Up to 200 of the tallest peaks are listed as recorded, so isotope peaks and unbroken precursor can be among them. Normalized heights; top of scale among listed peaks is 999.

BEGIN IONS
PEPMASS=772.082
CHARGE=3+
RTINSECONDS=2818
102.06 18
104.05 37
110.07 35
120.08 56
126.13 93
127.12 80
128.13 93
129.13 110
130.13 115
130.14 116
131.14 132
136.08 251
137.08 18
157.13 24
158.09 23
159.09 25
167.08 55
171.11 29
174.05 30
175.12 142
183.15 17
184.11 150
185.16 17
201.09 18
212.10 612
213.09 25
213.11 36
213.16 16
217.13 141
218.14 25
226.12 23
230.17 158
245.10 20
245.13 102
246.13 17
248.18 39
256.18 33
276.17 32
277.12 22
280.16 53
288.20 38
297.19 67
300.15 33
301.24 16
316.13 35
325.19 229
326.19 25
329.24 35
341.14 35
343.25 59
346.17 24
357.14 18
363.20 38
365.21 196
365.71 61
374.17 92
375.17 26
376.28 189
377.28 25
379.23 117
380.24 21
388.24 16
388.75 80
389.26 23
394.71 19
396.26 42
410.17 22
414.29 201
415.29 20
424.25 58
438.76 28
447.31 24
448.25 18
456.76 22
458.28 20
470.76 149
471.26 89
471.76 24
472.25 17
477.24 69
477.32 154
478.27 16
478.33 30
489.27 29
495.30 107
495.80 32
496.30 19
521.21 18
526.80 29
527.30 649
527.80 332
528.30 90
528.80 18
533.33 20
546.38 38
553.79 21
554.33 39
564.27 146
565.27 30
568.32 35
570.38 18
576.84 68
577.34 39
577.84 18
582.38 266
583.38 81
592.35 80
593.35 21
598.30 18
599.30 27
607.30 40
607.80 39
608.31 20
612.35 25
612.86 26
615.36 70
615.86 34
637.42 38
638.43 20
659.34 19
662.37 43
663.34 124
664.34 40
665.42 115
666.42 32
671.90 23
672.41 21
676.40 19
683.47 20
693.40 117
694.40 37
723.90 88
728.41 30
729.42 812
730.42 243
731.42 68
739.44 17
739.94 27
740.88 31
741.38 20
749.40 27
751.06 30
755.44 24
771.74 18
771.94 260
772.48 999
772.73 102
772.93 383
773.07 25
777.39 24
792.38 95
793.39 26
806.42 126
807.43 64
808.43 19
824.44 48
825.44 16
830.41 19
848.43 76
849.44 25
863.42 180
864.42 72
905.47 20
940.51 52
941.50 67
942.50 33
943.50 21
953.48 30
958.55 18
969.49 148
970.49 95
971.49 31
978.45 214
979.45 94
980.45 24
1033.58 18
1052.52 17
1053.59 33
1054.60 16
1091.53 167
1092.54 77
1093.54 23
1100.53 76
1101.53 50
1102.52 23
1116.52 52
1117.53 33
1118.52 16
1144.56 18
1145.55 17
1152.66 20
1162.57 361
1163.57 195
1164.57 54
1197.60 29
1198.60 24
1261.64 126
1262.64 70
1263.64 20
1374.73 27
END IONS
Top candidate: [TMT6plex]-LAPAM[Oxidation]PNLVALDAEVSNSTR
Match confidence: almost certain
Modifications: a TMT 6/10/11-plex tag on the N-terminus and oxidation on M5
Formula: C96[13C]4H169N26[15N]O33S
Matched intensity: 39%
Backbone bonds with an ion: 17 of 19
Observed mass: 2313.224 Da
Explained peaks: 729.42 b5, 1162.57 y11, 582.38 b4, 730.42 b5 M+1, 325.19 PNL internal, 978.45 y9, 414.29 b2, 1163.57 y11 M+1, 863.42 y8, 1091.53 y10, 230.17 tag ion, 564.27 y5, 175.12 y1, 131.14 reporter ion, 1261.64 y12, 663.34 y6, 130.14 reporter ion, 130.13 reporter ion, 665.42 b5-64, 129.13 reporter ion, 792.38 y7, 979.45 y9 M+1, 128.13 reporter ion, 126.13 reporter ion, 583.38 b4 M+1, 127.12 reporter ion, 1092.54 y10 M+1, 864.42 y8 M+1, 1262.64 y12 M+1, 477.24 y4, 731.42 b5 M+2, 343.25 b1, 424.25 PNLV internal, 1164.57 y11 M+2, 940.51 b7, 664.34 y6 M+1, 363.20 y3, 104.05 M immonium, 316.13 PAM[Oxidation] internal, 300.15 ALD internal, 1053.59 b8, 276.17 y2, 666.42 b5-64 M+1, 565.27 y5 M+1, 1374.73 y13, 793.39 y7 M+1, 326.19 PNL internal M+1, 346.17 y3-17, 980.45 y9 M+2, 158.09 y1-17, 1093.54 y10 M+2, 415.29 b2 M+1, 1263.64 y12 M+2, 1152.66 b9, 1144.56 y11-18, 102.06 E immonium, 1145.55 y11-17, 1054.60 b8 M+1
Probably co-isolated: [TMT6plex]-VGFESGYM[Oxidation]PFEMTDTK[TMT6plex]/3 at m/z 771.72, with 376.28 y1, 477.32 y2, 533.33 b3, 592.35 y3, 662.37 b4, 693.40 y4, 749.40 b5, 806.42 b6, 824.44 y5, 953.48 y6, 969.49 b7, 1116.52 b8, 1197.60 y8

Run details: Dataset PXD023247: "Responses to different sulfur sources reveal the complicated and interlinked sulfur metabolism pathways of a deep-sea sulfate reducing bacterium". The sample derives from Oceanidesulfovibrio marinus. Sample conditions: run type: fraction series; strain: CS1; material: cells. Protease for the digest: trypsin. Instrument: Q Exactive Plus; fragmentation: HCD.